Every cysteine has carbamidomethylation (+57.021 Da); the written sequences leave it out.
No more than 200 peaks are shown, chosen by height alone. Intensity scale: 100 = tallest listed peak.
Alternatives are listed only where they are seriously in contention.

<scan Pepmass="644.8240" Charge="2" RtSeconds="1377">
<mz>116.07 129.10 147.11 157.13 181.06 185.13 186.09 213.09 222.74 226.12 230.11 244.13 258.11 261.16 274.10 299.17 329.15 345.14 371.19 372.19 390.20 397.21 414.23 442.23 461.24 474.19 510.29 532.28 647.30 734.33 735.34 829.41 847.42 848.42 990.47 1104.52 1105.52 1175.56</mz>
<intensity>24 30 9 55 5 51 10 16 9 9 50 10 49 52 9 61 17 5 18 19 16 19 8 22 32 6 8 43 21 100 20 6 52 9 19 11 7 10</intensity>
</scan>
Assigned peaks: nothing assigned
Candidate: not identified
Measured neutral mass: 1287.633 Da

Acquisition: Protein cleavage by trypsin. For these spectra the fragmentation method was HCD.